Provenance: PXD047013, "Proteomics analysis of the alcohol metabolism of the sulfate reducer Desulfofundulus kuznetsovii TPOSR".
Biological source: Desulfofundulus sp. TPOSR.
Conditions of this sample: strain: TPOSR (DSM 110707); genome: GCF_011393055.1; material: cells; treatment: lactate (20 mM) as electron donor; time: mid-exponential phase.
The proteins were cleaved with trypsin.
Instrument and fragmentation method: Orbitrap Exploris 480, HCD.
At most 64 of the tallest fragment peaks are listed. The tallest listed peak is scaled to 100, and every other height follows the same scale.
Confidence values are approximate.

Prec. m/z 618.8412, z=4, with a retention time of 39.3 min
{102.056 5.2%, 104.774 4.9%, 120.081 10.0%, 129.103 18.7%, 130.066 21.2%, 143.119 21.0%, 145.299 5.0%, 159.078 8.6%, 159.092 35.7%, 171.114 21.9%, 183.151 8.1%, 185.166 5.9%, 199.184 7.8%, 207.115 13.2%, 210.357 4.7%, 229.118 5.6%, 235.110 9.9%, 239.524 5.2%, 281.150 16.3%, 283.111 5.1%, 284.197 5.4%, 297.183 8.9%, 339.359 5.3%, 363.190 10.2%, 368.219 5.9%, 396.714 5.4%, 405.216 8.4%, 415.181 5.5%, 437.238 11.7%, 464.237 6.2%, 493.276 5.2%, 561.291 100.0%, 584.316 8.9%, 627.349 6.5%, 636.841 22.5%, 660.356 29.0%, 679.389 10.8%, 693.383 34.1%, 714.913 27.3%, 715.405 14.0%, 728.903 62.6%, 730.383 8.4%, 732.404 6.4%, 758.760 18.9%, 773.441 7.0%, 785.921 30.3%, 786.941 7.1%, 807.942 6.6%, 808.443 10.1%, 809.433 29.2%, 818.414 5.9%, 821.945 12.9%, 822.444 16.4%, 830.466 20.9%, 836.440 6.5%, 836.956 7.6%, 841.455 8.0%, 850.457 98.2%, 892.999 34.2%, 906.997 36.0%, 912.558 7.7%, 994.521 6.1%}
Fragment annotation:
561.291 → y5
850.457 → b15^2
728.903 → b13^2
906.997 → b16^2
159.092 → Imm-W
693.383 → b12^2
660.356 → y6
636.841 → b11^2
171.114 → internal GI
143.119 → internal GI-CO
830.466 → y8
129.103 → y1-H2O
822.444 → b14^2 M+1
281.150 → y5^2
821.945 → b14^2
363.190 → y3
120.081 → Imm-F
841.455 → b15-H2O^2
773.441 → y7
464.237 → y4
415.181 → internal PTSE
284.197 → internal VIA
102.056 → a1
Candidate: ELRDFIERGGVIAWGIVPTSEK
Reliability: 90%
Chemical formula: C112H178N30O33
Calculated monoisotopic mass: 2471.3173 Da
Protein match: Methionine synthase II (Cobalamin-independent) (SAMN02745219_00626, A0A1M6CC59)
Measured neutral mass: 2471.336 Da
Order not shown by the fragments: E1-V11, S20-K22